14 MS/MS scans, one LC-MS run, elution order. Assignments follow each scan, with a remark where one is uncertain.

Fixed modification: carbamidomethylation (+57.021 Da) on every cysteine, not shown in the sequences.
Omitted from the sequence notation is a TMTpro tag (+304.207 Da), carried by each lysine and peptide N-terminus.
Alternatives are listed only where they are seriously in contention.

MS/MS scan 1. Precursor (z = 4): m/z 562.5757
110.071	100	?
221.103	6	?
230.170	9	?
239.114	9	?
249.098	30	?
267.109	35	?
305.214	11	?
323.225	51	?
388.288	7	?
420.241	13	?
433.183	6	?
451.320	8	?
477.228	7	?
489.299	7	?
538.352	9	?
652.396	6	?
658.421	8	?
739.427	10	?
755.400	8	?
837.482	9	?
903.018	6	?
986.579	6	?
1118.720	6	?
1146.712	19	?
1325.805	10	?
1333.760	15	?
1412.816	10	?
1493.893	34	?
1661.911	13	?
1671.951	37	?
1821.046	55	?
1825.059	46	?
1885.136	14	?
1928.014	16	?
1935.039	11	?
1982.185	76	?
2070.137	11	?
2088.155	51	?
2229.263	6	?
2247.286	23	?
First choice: not identified

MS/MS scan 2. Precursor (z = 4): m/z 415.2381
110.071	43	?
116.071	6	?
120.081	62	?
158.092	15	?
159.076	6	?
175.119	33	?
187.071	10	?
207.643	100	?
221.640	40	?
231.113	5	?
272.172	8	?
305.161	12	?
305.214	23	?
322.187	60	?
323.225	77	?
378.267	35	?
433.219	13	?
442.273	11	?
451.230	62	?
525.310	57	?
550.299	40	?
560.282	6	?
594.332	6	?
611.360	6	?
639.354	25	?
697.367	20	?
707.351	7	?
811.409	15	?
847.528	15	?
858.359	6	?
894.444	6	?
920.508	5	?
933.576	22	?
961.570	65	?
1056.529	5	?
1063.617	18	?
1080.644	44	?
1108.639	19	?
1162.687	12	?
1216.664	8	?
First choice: unassigned

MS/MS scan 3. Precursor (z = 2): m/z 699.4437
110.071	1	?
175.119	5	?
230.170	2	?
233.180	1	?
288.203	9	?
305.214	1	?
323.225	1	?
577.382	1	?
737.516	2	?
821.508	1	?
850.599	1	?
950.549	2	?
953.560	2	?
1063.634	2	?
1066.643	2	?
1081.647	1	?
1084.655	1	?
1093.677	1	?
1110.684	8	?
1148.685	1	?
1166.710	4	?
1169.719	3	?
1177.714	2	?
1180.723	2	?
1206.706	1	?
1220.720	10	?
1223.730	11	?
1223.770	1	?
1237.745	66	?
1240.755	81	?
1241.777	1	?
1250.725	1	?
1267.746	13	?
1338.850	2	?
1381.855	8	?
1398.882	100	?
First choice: no reliable match

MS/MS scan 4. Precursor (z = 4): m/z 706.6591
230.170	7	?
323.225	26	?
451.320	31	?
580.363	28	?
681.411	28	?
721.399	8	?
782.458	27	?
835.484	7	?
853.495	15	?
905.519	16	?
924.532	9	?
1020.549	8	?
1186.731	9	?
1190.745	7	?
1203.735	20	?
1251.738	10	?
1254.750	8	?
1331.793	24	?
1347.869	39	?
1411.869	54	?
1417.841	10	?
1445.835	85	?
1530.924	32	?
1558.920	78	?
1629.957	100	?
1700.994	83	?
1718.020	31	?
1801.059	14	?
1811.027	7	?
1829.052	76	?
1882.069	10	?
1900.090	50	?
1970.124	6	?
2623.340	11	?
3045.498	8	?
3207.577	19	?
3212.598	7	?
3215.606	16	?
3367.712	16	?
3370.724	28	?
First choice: unknown

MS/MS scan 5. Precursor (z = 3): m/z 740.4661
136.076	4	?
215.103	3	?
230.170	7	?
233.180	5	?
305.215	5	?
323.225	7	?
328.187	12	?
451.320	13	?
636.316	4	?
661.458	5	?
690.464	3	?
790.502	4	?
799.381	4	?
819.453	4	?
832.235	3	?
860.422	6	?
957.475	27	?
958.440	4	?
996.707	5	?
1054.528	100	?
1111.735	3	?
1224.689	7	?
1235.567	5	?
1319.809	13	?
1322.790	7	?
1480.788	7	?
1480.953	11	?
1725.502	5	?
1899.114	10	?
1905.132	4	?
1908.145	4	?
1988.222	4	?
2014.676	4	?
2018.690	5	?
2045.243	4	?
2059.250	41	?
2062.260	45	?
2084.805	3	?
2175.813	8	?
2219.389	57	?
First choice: none found

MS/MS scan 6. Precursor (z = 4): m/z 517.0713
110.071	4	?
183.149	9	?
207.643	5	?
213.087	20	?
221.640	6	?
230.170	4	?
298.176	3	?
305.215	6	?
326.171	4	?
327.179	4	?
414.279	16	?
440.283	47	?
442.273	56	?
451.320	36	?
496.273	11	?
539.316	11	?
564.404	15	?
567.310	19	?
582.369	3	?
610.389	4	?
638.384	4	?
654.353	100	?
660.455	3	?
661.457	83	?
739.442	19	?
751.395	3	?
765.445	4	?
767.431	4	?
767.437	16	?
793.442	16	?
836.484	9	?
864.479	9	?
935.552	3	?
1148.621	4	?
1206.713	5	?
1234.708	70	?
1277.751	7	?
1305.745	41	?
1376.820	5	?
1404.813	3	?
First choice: no reliable match

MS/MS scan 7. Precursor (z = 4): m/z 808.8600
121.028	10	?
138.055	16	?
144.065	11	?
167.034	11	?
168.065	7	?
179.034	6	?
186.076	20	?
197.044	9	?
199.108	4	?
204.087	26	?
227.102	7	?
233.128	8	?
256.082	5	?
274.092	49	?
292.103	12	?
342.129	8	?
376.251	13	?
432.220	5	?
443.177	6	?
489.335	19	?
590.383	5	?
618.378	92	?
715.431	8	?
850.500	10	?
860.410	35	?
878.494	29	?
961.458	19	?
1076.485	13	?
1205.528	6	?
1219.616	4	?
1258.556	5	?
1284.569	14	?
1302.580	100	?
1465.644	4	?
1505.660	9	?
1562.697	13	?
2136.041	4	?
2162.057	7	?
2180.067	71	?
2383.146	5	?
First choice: no confident match

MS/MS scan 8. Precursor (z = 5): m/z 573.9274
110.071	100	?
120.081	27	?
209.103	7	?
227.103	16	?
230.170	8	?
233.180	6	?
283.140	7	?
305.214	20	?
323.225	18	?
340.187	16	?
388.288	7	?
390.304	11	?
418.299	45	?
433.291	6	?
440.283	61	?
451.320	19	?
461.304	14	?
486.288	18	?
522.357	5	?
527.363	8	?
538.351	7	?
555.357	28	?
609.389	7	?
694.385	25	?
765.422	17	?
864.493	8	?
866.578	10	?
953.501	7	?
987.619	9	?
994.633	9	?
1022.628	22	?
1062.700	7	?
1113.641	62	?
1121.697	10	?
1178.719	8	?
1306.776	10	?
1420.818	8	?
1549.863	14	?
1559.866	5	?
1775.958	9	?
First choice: no peptide assigned

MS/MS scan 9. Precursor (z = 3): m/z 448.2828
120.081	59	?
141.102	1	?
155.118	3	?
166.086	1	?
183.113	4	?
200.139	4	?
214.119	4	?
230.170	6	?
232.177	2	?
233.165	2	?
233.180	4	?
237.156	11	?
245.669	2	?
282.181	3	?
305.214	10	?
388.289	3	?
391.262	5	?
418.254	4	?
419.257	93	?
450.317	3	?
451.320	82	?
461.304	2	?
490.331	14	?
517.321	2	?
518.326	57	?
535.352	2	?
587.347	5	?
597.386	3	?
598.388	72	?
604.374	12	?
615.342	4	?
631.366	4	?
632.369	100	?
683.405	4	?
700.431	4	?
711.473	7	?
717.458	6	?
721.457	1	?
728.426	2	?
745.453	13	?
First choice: no confident match

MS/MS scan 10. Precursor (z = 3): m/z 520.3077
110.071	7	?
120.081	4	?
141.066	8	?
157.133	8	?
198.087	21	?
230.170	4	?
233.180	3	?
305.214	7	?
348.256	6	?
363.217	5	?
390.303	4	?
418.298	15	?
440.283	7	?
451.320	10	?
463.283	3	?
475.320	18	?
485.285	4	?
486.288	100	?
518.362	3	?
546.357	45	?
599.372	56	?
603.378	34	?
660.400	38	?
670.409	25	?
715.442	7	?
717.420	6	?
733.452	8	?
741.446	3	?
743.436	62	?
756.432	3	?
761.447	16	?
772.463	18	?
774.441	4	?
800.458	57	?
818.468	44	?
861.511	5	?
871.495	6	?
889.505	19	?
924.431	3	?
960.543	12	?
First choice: unknown

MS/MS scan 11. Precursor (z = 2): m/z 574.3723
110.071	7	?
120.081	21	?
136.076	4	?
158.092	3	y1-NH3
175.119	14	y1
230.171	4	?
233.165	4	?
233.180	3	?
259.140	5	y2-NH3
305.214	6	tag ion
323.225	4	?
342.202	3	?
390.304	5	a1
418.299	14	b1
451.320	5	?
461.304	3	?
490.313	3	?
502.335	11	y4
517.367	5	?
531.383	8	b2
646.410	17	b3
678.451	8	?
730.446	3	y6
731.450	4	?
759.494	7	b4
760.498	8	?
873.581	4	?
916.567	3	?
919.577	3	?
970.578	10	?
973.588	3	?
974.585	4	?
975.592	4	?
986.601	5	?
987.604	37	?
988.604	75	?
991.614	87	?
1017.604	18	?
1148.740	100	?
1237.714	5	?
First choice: ILDILTR
Assignment confidence: 0.25
Lower-ranked matches: ILDTILR - 0.15; ILIDLTR - 0.10

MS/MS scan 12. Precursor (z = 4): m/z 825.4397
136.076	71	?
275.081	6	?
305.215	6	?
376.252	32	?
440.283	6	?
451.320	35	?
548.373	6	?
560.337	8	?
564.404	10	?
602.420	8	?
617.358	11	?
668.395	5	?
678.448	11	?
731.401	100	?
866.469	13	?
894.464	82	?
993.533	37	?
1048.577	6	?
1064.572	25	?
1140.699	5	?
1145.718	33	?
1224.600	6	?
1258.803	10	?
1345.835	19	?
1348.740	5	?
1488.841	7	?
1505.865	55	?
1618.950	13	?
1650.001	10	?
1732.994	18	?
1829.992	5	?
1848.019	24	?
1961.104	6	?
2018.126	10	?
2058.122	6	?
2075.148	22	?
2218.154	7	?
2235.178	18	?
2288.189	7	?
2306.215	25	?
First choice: unassigned

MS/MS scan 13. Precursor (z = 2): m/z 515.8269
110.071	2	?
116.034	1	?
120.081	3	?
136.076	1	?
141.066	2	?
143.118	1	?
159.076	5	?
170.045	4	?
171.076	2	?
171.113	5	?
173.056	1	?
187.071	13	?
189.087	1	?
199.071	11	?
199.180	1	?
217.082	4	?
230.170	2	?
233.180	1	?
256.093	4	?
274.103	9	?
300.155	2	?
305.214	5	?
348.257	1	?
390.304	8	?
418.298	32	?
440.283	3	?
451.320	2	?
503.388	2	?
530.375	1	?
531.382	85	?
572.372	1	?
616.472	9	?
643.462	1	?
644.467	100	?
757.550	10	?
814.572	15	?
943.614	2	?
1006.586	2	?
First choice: no confident match

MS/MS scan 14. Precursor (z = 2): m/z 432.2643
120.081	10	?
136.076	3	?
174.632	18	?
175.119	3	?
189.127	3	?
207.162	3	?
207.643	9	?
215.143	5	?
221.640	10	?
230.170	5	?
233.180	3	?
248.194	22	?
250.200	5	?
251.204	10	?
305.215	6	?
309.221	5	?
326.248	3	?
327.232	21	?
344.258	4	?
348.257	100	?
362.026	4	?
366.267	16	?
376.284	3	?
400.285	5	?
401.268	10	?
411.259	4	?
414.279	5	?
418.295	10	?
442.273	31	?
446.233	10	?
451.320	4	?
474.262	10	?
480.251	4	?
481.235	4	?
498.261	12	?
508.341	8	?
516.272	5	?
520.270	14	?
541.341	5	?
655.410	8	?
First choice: not identified

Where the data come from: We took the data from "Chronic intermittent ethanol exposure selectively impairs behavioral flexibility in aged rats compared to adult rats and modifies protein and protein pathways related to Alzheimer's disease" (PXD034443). The sample was taken from Rattus norvegicus. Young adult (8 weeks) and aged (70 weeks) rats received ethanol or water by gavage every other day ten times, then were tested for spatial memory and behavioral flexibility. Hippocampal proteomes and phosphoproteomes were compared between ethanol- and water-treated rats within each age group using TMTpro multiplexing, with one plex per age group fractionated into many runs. Experimental condition: material: hippocampus; time: aged (70 weeks old at start); tmt mix: ethanol gavage and water gavage rats; fraction: 5. Cleaved with trypsin. Data acquired on Q Exactive HF.